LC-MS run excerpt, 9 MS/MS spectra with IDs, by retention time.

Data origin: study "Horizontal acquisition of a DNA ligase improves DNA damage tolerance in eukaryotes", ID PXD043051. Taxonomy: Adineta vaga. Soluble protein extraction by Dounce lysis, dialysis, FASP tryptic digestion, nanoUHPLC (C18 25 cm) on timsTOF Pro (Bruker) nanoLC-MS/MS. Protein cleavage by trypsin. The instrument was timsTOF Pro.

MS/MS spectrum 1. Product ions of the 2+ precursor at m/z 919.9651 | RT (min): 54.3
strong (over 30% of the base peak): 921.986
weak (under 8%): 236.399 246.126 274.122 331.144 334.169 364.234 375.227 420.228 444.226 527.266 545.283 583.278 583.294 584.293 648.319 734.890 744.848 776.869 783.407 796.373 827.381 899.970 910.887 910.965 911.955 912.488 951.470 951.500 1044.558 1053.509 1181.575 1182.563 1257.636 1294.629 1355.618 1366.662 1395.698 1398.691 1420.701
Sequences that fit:
* C(+57.02)IGITIETRPDYC(+57.02)LK: confident
Precursor error: +4.9 ppm; Matched intensity: 25%; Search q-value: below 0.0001; Precursor neutral mass: 1837.916 Da; Order taken from the database: C1-I2, E7-T8, P10-D11, C13-K15
Identified fragments:
a2: 246.126
b2: 274.122
b3: 331.144
y3: 420.228
b4: 444.226
b5-H2O: 527.266
b5: 545.283
y4: 583.294
y13 2+: 783.407
precursor-H2O 2+: 910.965
y7: 951.470
b9: 1044.558
y9: 1181.575
y10: 1294.629
y11: 1395.698

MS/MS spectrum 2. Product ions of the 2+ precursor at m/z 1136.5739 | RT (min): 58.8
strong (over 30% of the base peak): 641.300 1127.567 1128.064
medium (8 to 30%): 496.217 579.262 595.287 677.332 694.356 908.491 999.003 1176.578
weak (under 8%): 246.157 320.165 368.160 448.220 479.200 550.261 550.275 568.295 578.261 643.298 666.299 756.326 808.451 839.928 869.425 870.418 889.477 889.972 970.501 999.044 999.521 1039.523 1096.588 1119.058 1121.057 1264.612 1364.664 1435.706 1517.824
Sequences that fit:
* QFGYVVLTTSHGILDHEEAR: confident
Precursor error: +2.1 ppm; Matched intensity: 77%; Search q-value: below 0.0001; Precursor neutral mass: 2271.133 Da; Order taken from the database: Q1-F2, L7-T8, T9-S10, G12-I13, H16-E18, A19-R20
Identified fragments:
y2: 246.157
int FGY: 368.160
b4-NH3: 479.200
b4: 496.217
b5-NH3: 578.261
b5: 595.287
y5: 641.300
b6-NH3: 677.332
b6: 694.356
y6: 756.326
y7: 869.425
b8: 908.491
y17 2+: 970.501
y18 2+: 999.003
y9: 1039.523
b10: 1096.588
precursor-H2O 2+: 1127.567
precursor-NH3 2+: 1128.064
y10: 1176.578
y12: 1364.664

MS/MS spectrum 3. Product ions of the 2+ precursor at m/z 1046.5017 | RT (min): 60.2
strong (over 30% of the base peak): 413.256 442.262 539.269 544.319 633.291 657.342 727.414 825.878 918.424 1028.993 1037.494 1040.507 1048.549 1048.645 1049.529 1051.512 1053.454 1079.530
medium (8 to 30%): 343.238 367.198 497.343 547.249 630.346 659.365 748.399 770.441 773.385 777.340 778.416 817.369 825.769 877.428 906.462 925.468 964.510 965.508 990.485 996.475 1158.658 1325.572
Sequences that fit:
* TGVLATM(+15.99)ADHDWYAQQIR: probable
Precursor error: +2.1 ppm; Matched intensity: 27%; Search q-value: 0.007; Precursor neutral mass: 2090.989 Da; Order taken from the database: T1-A5, T6-H10, Y13-A14, Q15-R18
Identified fragments:
b5: 442.262
y4: 544.319
y6: 778.416
y13-NH3 2+: 817.369
y13 2+: 825.878
y7: 964.510
y7 M+1: 965.508
precursor-H2O 2+: 1037.494
y8: 1079.530

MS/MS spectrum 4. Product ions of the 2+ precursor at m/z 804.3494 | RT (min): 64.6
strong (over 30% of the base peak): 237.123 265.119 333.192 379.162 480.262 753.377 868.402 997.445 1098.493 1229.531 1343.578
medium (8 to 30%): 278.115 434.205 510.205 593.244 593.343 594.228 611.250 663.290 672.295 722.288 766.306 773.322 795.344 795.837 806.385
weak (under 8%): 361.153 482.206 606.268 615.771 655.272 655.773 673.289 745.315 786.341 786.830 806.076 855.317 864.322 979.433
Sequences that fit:
* TYNMTEDC(+57.02)IFWK: confident
Precursor error: +2.9 ppm; Matched intensity: 90%; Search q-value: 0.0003; Precursor neutral mass: 1606.684 Da; Order taken from the database: T1-Y2, W11-K12
Identified fragments:
a2: 237.123
b2: 265.119
int YN: 278.115
y2: 333.192
b3-H2O: 361.153
b3: 379.162
y3: 480.262
a4: 482.206
b4: 510.205
b5-H2O: 593.244
y4: 593.343
b5-NH3: 594.228
y9-H2O 2+: 606.268
b5: 611.250
y10-H2O 2+: 663.290
y10 2+: 672.295
b6-H2O: 722.288
y11-NH3 2+: 745.315
y5: 753.377
precursor-H2O 2+: 795.344
precursor-NH3 2+: 795.837
b7: 855.317
y6: 868.402
y7-H2O: 979.433
y7: 997.445
y8: 1098.493
y9: 1229.531
y10: 1343.578

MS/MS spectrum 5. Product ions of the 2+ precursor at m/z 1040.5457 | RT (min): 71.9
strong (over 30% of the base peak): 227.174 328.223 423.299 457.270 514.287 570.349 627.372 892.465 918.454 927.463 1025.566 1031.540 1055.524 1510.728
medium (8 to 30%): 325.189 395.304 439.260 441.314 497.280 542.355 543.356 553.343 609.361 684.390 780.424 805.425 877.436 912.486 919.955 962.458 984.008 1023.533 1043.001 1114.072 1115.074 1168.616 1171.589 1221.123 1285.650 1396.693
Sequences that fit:
* LIALEGGSGNLYSSDETLIK: probable
Precursor error: +1.6 ppm; Matched intensity: 50%; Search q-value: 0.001; Precursor neutral mass: 2079.077 Da; Order taken from the database: A3-N10, S14-K20
Identified fragments:
b2: 227.174
int TLI: 328.223
int ETLI: 457.270
b9-H2O: 780.424
y7: 805.425
y8: 892.465
b10: 912.486
y18-H2O 2+: 918.454
y18 2+: 927.463
y19 2+: 984.008
b11: 1025.566
precursor-H2O 2+: 1031.540
y9: 1055.524
y10: 1168.616
b12-NH3: 1171.589

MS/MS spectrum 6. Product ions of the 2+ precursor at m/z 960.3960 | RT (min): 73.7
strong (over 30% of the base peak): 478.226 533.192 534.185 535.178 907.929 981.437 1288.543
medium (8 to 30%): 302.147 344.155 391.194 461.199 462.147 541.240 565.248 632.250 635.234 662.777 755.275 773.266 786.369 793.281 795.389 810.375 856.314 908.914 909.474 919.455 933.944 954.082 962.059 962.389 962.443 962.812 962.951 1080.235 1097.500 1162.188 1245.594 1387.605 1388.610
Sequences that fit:
* DC(+57.02)WAVC(+57.02)FGNAFNSSER: probable
Precursor error: +2.5 ppm; Matched intensity: 29%; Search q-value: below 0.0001; Protein: Dynein axonemal assembly factor 10 (XAT740_LOCUS6093, A0A813WZW5); Precursor neutral mass: 1918.777 Da; Order taken from the database: D1-W3, C6-F7, G8-N9, A10-N12, S14-R16
Identified fragments:
y3: 391.194
y4-NH3: 461.199
b3: 462.147
y4: 478.226
b5: 632.250
y7: 810.375
y9: 981.437
y11: 1288.543
y12: 1387.605
y12 M+1: 1388.610

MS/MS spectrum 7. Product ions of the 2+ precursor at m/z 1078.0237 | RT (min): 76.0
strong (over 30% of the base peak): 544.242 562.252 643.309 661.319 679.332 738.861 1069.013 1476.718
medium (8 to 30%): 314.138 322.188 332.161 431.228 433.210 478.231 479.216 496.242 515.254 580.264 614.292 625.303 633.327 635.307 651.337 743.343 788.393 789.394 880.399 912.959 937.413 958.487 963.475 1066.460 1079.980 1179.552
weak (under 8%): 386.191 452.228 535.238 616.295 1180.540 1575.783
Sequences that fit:
* ETTFTVPSLLAEHEYDFR: probable
Precursor error: +2.7 ppm; Matched intensity: 59%; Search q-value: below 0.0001; Precursor neutral mass: 2154.033 Da; Order taken from the database: E1-F4, P7-L9, A11-D16, F17-R18
Identified fragments:
b3-H2O: 314.138
y2: 322.188
b4: 479.216
b5-H2O: 562.252
b5: 580.264
a6: 651.337
b6-H2O: 661.319
b6: 679.332
y12 2+: 738.861
y13 2+: 788.393
b9-H2O: 958.487
y8: 1066.460
precursor-H2O 2+: 1069.013
y9: 1179.552
y12: 1476.718
y13: 1575.783

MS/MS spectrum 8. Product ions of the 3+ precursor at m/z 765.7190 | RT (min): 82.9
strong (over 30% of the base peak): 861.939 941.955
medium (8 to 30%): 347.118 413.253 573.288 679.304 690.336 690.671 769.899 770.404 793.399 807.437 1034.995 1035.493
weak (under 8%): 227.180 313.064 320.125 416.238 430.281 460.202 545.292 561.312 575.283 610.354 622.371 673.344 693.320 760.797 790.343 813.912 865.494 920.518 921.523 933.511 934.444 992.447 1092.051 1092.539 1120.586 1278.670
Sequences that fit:
* ILWC(+57.02)PSPYASAELFEDLKR: probable
Precursor error: -2.3 ppm; Matched intensity: 64%; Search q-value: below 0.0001; Precursor neutral mass: 2294.135 Da; Order taken from the database: P5-S6, P7-Y8, A9-E12, F14-R19
Identified fragments:
int WC(+57.02): 347.118
b3: 413.253
int LWC(+57.02): 460.202
a4: 545.292
b4: 573.288
y17 3+: 690.336
y17 3+ M+1: 690.671
y13 2+: 769.899
y13 2+ M+1: 770.404
y6: 807.437
y15 2+: 861.939
y7: 920.518
y16 2+: 941.955
y17 2+: 1034.995
y11: 1278.670

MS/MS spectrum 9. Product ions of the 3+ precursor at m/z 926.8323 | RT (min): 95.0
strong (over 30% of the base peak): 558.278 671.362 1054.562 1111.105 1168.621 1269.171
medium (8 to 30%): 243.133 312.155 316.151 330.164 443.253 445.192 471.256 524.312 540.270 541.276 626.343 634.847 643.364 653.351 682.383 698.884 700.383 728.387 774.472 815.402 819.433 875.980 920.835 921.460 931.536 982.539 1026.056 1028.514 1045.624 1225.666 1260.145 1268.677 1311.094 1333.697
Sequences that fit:
* LESLDLGSNVIEQLPPHM(+15.99)SNLQSLK: probable
Precursor error: +17.3 ppm; Matched intensity: 76%; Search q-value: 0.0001; Protein: PDZ domain-containing protein (XAT740_LOCUS47557, A0A816AVJ3); Precursor neutral mass: 2777.475 Da; Order taken from the database: L1-E2, N9-V10, E12-S23, L24-K25
Identified fragments:
b2: 243.133
b3-H2O: 312.155
int SLD: 316.151
b3: 330.164
b4: 443.253
int ESLD: 445.192
b5-H2O: 540.270
b5: 558.278
b6-H2O: 653.351
b6: 671.362
b7: 728.387
b8: 815.402
y14 2+: 819.433
y15 2+: 875.980
precursor-H2O 3+: 920.835
y17 2+: 982.539
y18 2+: 1026.056
b10: 1028.514
y19 2+: 1054.562
y20 2+: 1111.105
y21 2+: 1168.621
b23 2+: 1260.145
y23 2+: 1268.677
y23 2+ M+1: 1269.171